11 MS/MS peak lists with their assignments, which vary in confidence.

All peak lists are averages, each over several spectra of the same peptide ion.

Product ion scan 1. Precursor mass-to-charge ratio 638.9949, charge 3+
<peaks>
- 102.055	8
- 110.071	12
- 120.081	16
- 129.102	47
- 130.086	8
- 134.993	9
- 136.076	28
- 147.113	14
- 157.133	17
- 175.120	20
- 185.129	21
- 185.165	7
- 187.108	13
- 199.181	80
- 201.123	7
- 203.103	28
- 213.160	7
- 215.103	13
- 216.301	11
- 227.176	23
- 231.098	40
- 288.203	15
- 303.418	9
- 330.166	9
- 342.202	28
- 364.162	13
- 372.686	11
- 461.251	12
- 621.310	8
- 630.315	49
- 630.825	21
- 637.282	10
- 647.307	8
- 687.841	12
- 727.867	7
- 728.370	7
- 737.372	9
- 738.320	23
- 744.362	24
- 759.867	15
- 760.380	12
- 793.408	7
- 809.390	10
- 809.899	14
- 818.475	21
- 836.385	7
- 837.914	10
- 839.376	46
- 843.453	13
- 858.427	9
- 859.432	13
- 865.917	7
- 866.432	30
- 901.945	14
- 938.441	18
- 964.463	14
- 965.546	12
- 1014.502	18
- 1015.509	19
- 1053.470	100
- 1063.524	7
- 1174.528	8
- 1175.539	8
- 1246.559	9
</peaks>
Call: IALTMRLDEQPGETNAR (high, 90%)
Annotated peaks: 102.055 is E immonium, 157.133 is a2, 175.120 is y1, 185.129 is b2, 372.686 is y7²⁺, 461.251 is y4, 647.307 is y6, 727.867 is b13²⁺, 728.370 is b13²⁺ isotope, 744.362 is y7, 809.390 is y14²⁺, 809.899 is y14²⁺ isotope, 865.917 is y15²⁺

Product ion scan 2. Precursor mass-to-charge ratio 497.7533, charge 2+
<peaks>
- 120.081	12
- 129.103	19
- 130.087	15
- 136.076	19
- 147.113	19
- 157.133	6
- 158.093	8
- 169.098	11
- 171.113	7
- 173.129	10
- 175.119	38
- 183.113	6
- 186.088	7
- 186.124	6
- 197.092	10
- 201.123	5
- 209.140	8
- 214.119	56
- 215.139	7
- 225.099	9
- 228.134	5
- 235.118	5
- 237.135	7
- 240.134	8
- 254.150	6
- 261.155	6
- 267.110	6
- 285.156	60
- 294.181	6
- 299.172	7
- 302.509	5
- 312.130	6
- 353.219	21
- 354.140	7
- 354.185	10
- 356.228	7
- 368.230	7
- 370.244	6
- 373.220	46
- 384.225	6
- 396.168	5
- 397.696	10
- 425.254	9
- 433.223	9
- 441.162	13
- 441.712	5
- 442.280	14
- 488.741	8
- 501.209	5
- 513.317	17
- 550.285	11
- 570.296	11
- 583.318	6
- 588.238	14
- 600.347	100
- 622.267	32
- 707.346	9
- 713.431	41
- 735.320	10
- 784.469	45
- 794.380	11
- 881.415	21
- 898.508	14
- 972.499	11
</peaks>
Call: ISSHEFFK (very high, 99%)
Annotated peaks: 120.081 is F immonium, 129.103 is y1-H2O, 130.087 is y1-NH3, 147.113 is y1, 173.129 is a2, 183.113 is b2-H2O, 201.123 is b2, 294.181 is y2, 397.696 is y6²⁺, 570.296 is y4, 707.346 is y5, 794.380 is y6, 881.415 is y7

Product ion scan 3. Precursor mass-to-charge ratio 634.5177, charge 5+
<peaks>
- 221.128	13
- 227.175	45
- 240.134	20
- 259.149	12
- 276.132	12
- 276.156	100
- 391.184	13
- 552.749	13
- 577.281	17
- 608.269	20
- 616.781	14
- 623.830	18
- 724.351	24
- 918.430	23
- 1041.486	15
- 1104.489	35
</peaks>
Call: IIPHLIRQEKEDSETFQGEGHFSVDEK (high, 90%)
Annotated peaks: 227.175 is b2, 276.132 is int FQ, 276.156 is y2, 391.184 is y3, 552.749 is y10²⁺, 577.281 is y5, 608.269 is y11-NH3²⁺, 616.781 is y11²⁺, 724.351 is y6, 918.430 is y8, 1104.489 is y10

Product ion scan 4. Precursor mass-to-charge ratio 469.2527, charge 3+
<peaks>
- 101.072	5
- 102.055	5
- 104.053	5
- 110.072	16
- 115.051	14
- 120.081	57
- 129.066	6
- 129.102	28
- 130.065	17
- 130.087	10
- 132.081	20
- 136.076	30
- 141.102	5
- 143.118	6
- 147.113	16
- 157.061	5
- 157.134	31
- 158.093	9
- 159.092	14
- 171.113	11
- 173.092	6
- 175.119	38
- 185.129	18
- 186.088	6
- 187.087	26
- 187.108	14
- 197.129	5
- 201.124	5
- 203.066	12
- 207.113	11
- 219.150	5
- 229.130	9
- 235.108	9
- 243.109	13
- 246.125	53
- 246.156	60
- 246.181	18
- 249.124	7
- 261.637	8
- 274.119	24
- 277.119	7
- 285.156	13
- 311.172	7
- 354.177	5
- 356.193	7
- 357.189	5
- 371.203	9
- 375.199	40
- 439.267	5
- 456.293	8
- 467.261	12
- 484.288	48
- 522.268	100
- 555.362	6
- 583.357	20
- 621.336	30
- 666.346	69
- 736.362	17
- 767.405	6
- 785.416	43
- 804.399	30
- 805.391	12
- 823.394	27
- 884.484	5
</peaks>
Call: KANGLVSDVFEAR (very high, 99%)
Annotated peaks: 102.055 is E immonium, 120.081 is F immonium, 143.118 is int GL-CO, 158.093 is y1-NH3, 171.113 is int GL, 175.119 is y1, 186.088 is int AN, 187.108 is int VS, 203.066 is int SD, 229.130 is y2-NH3, 243.109 is int ANG, 246.156 is y2, 249.124 is int FE-CO, 261.637 is y4²⁺, 277.119 is int FE, 285.156 is int NGL, 311.172 is y5²⁺, 354.177 is b4-NH3, 356.193 is int ANGL, 357.189 is y3-H2O, 371.203 is b4, 375.199 is y3, 456.293 is a5, 467.261 is b5-NH3, 484.288 is b5, 522.268 is y4, 555.362 is a6, 583.357 is b6, 621.336 is y5, 736.362 is y6, 767.405 is b8-H2O, 785.416 is b8, 805.391 is y7-H2O, 823.394 is y7, 884.484 is b9

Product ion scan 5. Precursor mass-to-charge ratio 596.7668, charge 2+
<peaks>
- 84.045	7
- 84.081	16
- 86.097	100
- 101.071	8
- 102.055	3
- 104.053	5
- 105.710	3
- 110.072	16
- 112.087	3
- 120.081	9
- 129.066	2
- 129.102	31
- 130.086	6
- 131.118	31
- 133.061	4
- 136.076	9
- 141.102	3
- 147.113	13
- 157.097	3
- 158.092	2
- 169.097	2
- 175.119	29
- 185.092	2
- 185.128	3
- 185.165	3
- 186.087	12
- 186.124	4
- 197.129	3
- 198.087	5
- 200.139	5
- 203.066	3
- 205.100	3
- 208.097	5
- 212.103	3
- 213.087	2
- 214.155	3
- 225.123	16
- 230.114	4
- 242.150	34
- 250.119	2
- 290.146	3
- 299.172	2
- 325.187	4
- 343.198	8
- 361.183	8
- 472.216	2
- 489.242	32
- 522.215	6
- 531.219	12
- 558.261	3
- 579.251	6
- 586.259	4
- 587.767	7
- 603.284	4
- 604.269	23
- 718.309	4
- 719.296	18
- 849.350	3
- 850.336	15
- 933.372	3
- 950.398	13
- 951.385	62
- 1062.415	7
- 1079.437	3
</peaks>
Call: IQTMDN(deam)QADR (very high, 99%)
Annotated peaks: 84.045 is Q-NH3 immonium, 86.097 is L/I immonium, 101.071 is Q immonium, 104.053 is M immonium, 112.087 is R-NH3 immonium, 158.092 is y1-NH3, 175.119 is y1, 212.103 is int QT-H2O, 214.155 is a2, 225.123 is b2-NH3, 230.114 is int QT, 242.150 is b2, 290.146 is y2, 325.187 is b3-H2O, 343.198 is b3, 361.183 is y3, 472.216 is y4-NH3, 489.242 is y4, 531.219 is y9-H2O²⁺, 586.259 is y5-H2O, 587.767 is p-H2O²⁺, 604.269 is y5, 719.296 is y6, 850.336 is y7, 933.372 is y8-H2O, 951.385 is y8, 1062.415 is y9-NH3, 1079.437 is y9

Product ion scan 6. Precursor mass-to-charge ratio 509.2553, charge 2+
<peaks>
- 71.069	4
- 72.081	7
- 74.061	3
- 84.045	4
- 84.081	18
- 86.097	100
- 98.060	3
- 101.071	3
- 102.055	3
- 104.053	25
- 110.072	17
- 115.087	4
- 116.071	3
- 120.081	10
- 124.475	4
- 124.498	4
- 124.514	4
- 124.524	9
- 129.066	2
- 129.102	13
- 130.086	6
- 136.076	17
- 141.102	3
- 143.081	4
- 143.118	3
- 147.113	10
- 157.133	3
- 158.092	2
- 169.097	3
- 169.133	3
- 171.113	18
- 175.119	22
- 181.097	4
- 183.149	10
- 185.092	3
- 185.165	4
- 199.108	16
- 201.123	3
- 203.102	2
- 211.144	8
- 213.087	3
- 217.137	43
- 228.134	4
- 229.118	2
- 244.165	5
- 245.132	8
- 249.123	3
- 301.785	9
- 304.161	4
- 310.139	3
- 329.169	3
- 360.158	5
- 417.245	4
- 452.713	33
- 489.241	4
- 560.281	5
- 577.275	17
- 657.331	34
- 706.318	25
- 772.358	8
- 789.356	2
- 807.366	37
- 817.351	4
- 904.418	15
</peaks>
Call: IPTEC(cam)IER (very high, 99%)
Annotated peaks: 74.061 is T immonium, 84.045 is E-H2O immonium, 86.097 is L/I immonium, 102.055 is E immonium, 158.092 is y1-NH3, 171.113 is int PT-CO, 175.119 is y1, 181.097 is int PT-H2O, 183.149 is a2, 199.108 is int PT, 211.144 is b2, 304.161 is y2, 417.245 is y3, 452.713 is y7²⁺, 577.275 is y4, 706.318 is y5, 789.356 is y6-H2O, 807.366 is y6, 904.418 is y7

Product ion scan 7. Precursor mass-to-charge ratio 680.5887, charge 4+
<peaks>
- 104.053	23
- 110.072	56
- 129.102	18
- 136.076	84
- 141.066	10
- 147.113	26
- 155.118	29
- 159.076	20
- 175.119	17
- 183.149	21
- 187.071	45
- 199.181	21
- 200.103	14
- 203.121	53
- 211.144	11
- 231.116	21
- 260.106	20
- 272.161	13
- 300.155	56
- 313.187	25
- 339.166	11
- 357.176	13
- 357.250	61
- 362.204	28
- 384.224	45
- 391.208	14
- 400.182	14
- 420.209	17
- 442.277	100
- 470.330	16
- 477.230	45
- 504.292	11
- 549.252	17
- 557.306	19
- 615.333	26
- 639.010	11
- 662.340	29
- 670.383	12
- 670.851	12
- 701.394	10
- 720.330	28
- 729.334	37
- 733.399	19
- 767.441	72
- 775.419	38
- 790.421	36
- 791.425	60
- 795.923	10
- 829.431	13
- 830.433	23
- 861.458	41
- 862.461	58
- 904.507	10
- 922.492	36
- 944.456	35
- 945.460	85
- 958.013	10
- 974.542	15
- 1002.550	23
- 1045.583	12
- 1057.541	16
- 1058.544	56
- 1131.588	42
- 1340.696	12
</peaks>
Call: IGDN(deam)C(cam)MLAPGVHIYTATHPIDPVAR (high, 90%)
Annotated peaks: 104.053 is M immonium, 110.072 is H immonium, 136.076 is Y immonium, 175.119 is y1, 384.224 is y7²⁺, 391.208 is int PGVH, 442.277 is y4, 504.292 is int PGVHI, 557.306 is y5, 615.333 is y17³⁺, 639.010 is y18³⁺, 662.340 is y12-NH3²⁺, 670.383 is y6, 670.851 is y12²⁺, 767.441 is y7, 795.923 is y14²⁺, 904.507 is y8, 922.492 is y17²⁺, 958.013 is y18²⁺, 1340.696 is y12

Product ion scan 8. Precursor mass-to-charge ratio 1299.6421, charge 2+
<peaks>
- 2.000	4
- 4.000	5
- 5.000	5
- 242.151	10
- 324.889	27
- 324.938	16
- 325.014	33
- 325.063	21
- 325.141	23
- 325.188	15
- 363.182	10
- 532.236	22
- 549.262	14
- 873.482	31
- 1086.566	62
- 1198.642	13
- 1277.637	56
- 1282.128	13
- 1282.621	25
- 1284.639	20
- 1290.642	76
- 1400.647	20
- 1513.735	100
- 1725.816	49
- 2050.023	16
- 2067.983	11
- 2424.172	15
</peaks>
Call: IQSSVTTRPDISQSYWTVWGMR (high, 90%)
Annotated peaks: 242.151 is b2, 363.182 is y3, 532.236 is y4-NH3, 549.262 is y4, 873.482 is b8, 1198.642 is b11, 1290.642 is p-H2O²⁺, 1400.647 is y11, 1513.735 is y12, 1725.816 is y14, 2050.023 is b18, 2424.172 is b21

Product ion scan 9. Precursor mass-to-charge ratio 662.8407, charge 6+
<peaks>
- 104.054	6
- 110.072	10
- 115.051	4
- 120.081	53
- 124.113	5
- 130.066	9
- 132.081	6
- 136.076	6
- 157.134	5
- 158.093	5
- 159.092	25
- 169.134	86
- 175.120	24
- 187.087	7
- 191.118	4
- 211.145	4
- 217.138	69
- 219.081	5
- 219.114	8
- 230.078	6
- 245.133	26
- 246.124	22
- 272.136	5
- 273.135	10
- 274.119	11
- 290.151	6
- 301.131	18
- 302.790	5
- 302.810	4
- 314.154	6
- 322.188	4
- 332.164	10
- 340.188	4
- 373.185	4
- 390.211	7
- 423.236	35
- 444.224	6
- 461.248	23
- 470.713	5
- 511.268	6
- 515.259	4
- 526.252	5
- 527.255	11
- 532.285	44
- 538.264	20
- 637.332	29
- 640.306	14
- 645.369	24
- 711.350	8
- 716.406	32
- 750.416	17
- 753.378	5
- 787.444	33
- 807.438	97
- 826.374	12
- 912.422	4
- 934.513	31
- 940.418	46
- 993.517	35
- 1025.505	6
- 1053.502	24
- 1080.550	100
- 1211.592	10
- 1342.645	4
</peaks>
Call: HYPLEADNIFAAIAATN(deam)RLIRGAYAC(cam)VAMIIGHGMVA (low, 60%)
Annotated peaks: 104.054 is M immonium, 110.072 is H immonium, 120.081 is F immonium, 136.076 is Y immonium, 273.135 is a2, 290.151 is int FAA, 301.131 is b2, 340.188 is int PLE, 373.185 is int TN(deam)R, 444.224 is int ATN(deam)R, 470.713 is b8²⁺, 511.268 is b4, 526.252 is int PLEAD, 527.255 is b9²⁺, 640.306 is b5, 711.350 is b6, 826.374 is b7, 912.422 is a8, 940.418 is b8, 993.517 is y19-NH3²⁺, 1025.505 is a9, 1053.502 is b9, 1342.645 is b12

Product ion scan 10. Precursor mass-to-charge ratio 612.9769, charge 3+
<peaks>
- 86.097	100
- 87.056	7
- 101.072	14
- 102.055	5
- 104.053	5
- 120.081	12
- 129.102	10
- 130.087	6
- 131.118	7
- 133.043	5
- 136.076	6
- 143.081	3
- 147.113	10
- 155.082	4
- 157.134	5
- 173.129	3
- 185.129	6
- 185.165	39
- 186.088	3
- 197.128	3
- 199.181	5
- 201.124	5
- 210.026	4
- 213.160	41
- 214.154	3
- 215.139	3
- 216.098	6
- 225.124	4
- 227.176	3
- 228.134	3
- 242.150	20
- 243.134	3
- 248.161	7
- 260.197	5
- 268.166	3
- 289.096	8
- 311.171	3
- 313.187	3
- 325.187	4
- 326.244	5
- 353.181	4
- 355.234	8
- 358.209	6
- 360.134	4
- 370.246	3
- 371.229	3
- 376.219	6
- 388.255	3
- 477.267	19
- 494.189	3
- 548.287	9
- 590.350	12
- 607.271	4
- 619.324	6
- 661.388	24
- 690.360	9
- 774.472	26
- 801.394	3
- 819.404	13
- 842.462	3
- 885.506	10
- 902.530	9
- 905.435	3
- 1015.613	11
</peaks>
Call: ISQYDLNAIEAAC(cam)QLK (very high, 99%)
Annotated peaks: 86.097 is L/I immonium, 87.056 is N immonium, 101.072 is Q immonium, 102.055 is E immonium, 129.102 is y1-H2O, 130.087 is y1-NH3, 133.043 is C(cam) immonium, 136.076 is Y immonium, 147.113 is y1, 173.129 is a2, 201.124 is b2, 260.197 is y2, 311.171 is b3-H2O, 360.134 is int AC(cam)Q, 370.246 is y3-H2O, 371.229 is y3-NH3, 388.255 is y3, 494.189 is int SQYD, 548.287 is y4, 607.271 is b5, 619.324 is y5, 690.360 is y6, 801.394 is y7-H2O, 819.404 is y7, 905.435 is b8

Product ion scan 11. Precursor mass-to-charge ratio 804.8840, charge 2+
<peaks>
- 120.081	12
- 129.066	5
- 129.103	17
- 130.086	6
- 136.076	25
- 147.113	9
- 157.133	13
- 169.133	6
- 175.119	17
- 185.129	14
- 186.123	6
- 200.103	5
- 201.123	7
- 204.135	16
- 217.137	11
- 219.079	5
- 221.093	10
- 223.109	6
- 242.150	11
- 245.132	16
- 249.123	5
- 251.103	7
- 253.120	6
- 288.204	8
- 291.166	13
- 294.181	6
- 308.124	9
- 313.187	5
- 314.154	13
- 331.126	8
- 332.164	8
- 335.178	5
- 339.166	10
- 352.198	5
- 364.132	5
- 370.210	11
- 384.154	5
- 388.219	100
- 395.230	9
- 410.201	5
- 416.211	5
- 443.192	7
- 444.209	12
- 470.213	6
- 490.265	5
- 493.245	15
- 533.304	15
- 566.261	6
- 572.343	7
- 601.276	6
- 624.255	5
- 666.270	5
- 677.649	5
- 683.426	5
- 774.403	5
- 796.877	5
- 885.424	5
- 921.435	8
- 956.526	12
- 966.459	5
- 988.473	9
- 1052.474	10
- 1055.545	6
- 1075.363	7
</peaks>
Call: IAGSDIMM(ox)SDAIPSGK (high, 90%) / IAGSDIM(ox)MSDAIPSGK (very low, 5%)
Annotated peaks, taking the likeliest candidate: 129.103 is y1-H2O, 130.086 is y1-NH3, 147.113 is y1, 157.133 is a2, 185.129 is b2, 186.123 is y2-H2O, 204.135 is y2, 242.150 is b3, 291.166 is y3, 331.126 is int AGSD, 370.210 is y4-H2O, 388.219 is y4, 416.211 is a5, 444.209 is b5, 572.343 is y6, 774.403 is y8, 921.435 is y9, 988.473 is y10-CH4SO, 1052.474 is y10

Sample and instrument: Material from Escherichia coli was analysed. Peptide fragmentation: HCD.